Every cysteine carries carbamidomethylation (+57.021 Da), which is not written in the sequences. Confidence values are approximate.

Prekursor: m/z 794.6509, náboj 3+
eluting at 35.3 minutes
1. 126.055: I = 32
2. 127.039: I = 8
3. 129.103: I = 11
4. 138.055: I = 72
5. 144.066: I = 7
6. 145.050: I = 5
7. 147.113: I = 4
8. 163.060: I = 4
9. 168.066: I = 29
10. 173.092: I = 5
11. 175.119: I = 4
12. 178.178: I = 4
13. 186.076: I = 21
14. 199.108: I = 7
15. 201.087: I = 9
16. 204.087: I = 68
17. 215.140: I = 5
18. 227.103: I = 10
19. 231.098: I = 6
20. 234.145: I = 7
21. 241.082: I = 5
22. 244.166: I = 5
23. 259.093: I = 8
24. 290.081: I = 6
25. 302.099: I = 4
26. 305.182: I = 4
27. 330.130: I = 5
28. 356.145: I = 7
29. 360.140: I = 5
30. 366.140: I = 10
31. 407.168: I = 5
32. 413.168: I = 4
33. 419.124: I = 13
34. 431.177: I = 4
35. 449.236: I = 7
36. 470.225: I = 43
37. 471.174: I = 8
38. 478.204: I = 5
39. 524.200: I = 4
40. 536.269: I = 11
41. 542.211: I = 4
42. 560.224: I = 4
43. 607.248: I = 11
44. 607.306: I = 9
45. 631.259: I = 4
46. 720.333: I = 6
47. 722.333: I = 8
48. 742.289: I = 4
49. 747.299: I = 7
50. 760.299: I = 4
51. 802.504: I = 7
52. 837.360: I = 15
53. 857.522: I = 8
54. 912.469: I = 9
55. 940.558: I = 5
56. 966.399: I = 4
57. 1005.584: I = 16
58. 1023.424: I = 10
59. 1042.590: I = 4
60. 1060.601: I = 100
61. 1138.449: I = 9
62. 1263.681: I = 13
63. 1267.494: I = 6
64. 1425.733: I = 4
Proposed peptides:
1) AETEEAEEPEEDGEDN[+0.9840]ASGSASK [0.98]
PTMs: deamidation on N16
Theoretical neutral mass: 2380.9150 Da
Error: +6.7 ppm
Bond coverage: 18 of 22
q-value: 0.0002
Precursor neutral mass: 2380.931 Da
Peak identities:
y9	837.360
y1-H2O	129.103
y6	536.269
y11	1023.424
y7	607.306
b2	201.087
y12	1138.449
y8	722.333
y5	449.236
y2	234.145
y15++	747.299
y13	1267.494
a2	173.092
b5	560.224
b5-H2O	542.211
y3	305.182
y1	147.113
b4	431.177
b6	631.259
y10	966.399
b4-H2O	413.168
b7-H2O	742.289
b7	760.299

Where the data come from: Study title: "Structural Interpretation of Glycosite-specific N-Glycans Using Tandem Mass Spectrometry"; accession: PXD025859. The study develops StrucGP, an algorithm for interpreting site-specific N-glycan structures on intact glycopeptides from tandem mass spectra. Intact glycopeptides from mouse brain, Drosophila cells and a mixture of four standard glycoproteins were analysed, using different combinations of desalting and enrichment columns and exoglycosidase digestions (sialidase, fucosidase, hexosaminidase, galactosidase) to validate the structure assignments. The digestion used trypsin. Instrument: Orbitrap Fusion Lumos; fragmentation: HCD.